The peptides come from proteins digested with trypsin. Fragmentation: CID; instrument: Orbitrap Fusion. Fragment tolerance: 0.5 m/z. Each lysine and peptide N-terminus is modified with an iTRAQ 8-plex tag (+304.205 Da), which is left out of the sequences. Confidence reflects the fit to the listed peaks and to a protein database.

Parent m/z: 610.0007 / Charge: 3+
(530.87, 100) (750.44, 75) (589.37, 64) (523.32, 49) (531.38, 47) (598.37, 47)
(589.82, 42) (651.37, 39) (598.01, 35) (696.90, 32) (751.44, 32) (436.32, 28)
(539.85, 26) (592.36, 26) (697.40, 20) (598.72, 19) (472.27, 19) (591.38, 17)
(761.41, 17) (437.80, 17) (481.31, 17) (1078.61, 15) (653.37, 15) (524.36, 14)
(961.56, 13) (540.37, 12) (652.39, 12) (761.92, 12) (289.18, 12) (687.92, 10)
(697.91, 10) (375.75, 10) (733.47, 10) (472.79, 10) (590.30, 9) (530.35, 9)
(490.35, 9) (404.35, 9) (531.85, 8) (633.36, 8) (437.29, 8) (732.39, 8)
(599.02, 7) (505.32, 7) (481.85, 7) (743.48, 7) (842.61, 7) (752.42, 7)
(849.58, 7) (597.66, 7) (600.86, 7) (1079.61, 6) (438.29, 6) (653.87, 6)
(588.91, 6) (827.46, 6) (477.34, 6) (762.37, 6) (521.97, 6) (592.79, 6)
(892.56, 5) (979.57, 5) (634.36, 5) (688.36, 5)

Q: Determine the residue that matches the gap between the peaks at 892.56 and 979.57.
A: gap=87.01; residue=serine (S); residue mass=87.03

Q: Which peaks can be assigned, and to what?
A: 289.18 [y2]; 375.75 [y6²⁺]; 404.35 [b1]; 436.32 [y3]; 437.29 [y3 isotope]; 477.34 [a2]; 481.31 [b7-H2O²⁺]; 490.35 [b7²⁺]; 523.32 [y4]; 524.36 [y4 isotope]; 530.87 [b8-H2O²⁺]; 539.85 [b8²⁺]; 589.37 [b9²⁺]; 598.37 [y11²⁺]; 633.36 [b3 or y5-H2O]; 651.37 [y5]; 652.39 [y5 isotope]; 653.37 [b10²⁺ or y12-H2O²⁺]; 687.92 [b11-H2O²⁺]; 696.90 [b11²⁺]; 732.39 [y6-H2O]; 733.47 [y6-NH3]; 750.44 [y6]; 751.44 [y6 isotope]; 827.46 [b13²⁺]; 849.58 [y7]; 892.56 [b6]; 961.56 [b7-H2O]; 979.57 [b7]; 1078.61 [b8]; 1079.61 [b8 isotope]

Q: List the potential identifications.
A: VTQGTTSVVQSFNR
Match probability: 0.99
Alternative assignments: none

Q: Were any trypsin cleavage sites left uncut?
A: Zero.

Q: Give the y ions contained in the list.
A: y2, y3, y4, y5, y6, y7 and y11.

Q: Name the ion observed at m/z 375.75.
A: m/z 375.75: y6²⁺, the last 6 residues (VQSFNR), charge 2+.